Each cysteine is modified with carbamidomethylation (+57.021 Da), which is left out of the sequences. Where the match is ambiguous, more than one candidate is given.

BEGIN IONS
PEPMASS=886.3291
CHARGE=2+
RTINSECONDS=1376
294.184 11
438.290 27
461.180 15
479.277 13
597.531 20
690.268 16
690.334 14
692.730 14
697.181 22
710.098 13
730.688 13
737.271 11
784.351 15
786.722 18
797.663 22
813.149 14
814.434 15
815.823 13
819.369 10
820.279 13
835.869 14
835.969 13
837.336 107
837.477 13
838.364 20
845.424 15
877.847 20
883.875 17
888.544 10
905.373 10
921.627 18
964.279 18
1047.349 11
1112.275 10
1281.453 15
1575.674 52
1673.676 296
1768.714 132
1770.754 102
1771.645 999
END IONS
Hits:
1. RIVS[Phospho]DGEDEDDS[Phospho]FK [good, 90%]
Chemical formula: C66H104N18O35P2; Intensity explained: 53%; Bonds covered: 4 of 13; Order taken from the database: R1-E7, E9-D11, F13-K14
Fragment matches:
294.184	y2+
438.290	b4-H3PO4+
461.180	y3+
820.279	y6+
837.336	b7+
1771.645	p+

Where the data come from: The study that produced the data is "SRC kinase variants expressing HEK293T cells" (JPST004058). Sample origin: Homo sapiens. Recorded for this sample: strain: HEK293T; material: cell lysate; extract: TiO2 phosphopeptide enrichment. Digestion of the proteins employed trypsin.